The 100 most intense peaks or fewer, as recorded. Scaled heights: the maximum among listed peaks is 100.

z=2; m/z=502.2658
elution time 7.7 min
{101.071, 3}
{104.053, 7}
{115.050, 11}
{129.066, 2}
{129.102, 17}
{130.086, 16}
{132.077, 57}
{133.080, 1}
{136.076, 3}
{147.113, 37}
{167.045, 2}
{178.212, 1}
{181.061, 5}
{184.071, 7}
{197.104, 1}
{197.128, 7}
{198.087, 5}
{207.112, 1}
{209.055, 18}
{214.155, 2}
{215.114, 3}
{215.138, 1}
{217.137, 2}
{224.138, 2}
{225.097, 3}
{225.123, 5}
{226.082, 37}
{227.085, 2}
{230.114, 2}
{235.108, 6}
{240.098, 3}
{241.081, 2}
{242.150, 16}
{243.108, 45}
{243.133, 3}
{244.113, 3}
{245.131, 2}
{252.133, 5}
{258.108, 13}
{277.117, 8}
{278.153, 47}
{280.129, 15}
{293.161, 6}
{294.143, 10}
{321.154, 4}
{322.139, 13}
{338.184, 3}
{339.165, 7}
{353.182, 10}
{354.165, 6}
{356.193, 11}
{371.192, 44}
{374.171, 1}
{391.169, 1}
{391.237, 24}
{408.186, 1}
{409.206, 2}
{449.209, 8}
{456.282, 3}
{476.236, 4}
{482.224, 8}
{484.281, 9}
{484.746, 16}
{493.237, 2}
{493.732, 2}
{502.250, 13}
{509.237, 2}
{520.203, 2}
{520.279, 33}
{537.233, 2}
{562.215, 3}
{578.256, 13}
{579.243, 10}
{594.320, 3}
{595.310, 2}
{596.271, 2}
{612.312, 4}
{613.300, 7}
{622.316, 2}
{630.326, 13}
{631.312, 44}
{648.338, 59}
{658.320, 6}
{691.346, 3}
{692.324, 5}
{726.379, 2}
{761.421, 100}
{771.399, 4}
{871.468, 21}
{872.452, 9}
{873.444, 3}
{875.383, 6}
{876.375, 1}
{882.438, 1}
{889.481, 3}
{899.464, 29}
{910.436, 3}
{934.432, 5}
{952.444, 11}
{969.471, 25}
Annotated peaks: 147.113 -> y1 +K, 278.153 -> y2 +M, 391.237 -> y3 +I, 520.279 -> y4 +E, 648.338 -> y5 +Q, 761.421 -> y6 +L, 889.481 -> y7 +Q, 243.108 -> b2 +NQ, 356.193 -> b3 +L, 726.379 -> b6 +QEI, 129.102 -> y1-H2O, 130.086 -> y1-NH3, 252.133 -> y4-NH3(2+), 630.326 -> y5-H2O, 631.312 -> y5-NH3, 871.468 -> y7-H2O, 872.452 -> y7-NH3, 225.097 -> b2-H2O, 226.082 -> b2-NH3, 338.184 -> b3-H2O, 339.165 -> b3-NH3, 596.271 -> b5-NH3, 215.114 -> a2, 214.155 -> int. QL-CO, 215.138 -> int. EI-CO, 217.137 -> int. IM-CO, 225.123 -> int. EI-H2O, 230.114 -> int. QE-CO, 240.098 -> int. QE-H2O, 242.150 -> int. QL, 243.133 -> int. EI, 245.131 -> int. IM, 258.108 -> int. QE, 353.182 -> int. LQE-H2O, 371.192 -> int. LQE, 374.171 -> int. EIM, 101.071 -> imm(Q), 104.053 -> imm(M), 227.085 -> b2-NH3 13C, 244.113 -> b2 13C
Sequences that fit:
1) NQLQEIMK (confident, 99%)
Stretches of unproven order: none

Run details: Protein cleavage by trypsin. Spectra from Orbitrap Fusion Lumos.